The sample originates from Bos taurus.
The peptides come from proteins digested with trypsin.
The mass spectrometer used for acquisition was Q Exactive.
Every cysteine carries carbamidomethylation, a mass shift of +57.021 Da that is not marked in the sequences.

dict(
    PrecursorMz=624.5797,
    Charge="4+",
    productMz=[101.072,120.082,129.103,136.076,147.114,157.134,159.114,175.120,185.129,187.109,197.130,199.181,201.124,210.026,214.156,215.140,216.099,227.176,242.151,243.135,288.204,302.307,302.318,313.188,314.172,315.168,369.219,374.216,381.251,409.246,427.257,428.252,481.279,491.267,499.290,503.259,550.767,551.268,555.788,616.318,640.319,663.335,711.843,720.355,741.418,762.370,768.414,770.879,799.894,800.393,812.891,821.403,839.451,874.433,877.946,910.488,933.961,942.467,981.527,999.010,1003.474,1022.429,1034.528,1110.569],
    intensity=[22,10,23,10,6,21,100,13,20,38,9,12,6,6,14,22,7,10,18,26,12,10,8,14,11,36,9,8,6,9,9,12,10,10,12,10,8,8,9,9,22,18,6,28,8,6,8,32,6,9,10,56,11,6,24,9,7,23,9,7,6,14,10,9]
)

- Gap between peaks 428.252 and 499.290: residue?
  Delta = 71.038; match: alanine (A) (residue mass 71.037).

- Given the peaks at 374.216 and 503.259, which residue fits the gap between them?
  The spacing of 129.043 matches glutamate (E), whose residue mass is 129.043.

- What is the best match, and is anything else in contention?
  1. SVQLAIEITTNSQEAAAKHEAQR [99%]

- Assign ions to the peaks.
  175.120 -> y1; 374.216 -> y3; 503.259 -> y4; 640.319 -> y5; 768.414 -> y6; 839.451 -> y7; 910.488 -> y8; 981.527 -> y9; 491.267 -> y9++; 1110.569 -> y10; 555.788 -> y10++; 663.335 -> y12++; 720.355 -> y13++; 770.879 -> y14++; 821.403 -> y15++; 877.946 -> y16++; 942.467 -> y17++; 999.010 -> y18++; 1034.528 -> y19++; 187.109 -> b2; 315.168 -> b3; 428.252 -> b4; 499.290 -> b5; 741.418 -> b7; 711.843 -> y13-NH3++; 762.370 -> y14-NH3++; 812.891 -> y15-NH3++; 933.961 -> y17-NH3++; 481.279 -> b5-H2O; 159.114 -> a2; 157.134 -> int(LA-CO); 185.129 -> int(LA); 197.130 -> int(IT-H2O); 214.156 -> int(QL-CO); 215.140 -> int(IT); 216.099 -> int(TN); 242.151 -> int(QL); 243.135 -> int(IE); 313.188 -> int(QLA); 314.172 -> int(AIE); 427.257 -> int(LAIE); 101.072 -> Imm-Q

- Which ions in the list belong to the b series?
  b2, b3, b4, b5 and b7.